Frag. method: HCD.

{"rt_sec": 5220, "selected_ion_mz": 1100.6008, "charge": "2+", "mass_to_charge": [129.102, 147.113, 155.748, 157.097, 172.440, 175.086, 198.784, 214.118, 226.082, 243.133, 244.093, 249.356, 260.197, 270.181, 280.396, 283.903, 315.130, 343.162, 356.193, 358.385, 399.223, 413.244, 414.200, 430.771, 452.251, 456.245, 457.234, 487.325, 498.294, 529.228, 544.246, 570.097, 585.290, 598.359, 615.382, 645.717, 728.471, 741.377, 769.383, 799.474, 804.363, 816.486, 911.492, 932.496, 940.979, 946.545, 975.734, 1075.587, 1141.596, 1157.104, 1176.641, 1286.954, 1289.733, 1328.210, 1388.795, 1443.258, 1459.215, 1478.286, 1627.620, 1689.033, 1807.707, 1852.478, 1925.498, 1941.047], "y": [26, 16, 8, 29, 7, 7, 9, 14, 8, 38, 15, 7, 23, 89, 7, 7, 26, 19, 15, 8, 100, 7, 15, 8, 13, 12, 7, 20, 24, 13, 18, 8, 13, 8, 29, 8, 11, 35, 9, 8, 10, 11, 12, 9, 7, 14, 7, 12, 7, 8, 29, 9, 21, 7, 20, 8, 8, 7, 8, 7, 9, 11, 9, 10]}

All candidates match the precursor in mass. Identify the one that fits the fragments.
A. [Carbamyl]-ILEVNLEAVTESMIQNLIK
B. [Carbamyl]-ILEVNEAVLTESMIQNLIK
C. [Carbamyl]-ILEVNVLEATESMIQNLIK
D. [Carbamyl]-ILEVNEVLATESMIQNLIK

B
Count the b and y ions that match: 12 for A, 16 for B, 12 for C and 13 for D.

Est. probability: 99%
Assignments:
ion	m/z
a1	129.10
y1	147.11
b1	157.10
int. VN	214.12
int. NE-H2O	226.08
int. LE	243.13
int. NE	244.09
y2	260.20
b2	270.18
int. NEA	315.13
int. EVN	343.16
int. IQN	356.19
b3	399.22
int. EAVL	413.24
int. VNEA	414.20
int. LEVN	456.25
y4	487.33
b4	498.29
y5-NH3	598.36
y5	615.38
y6	728.47
b6	741.38
b8	911.49
y8	946.55
y9	1075.59
y10	1176.64
y11	1289.73
y12	1388.80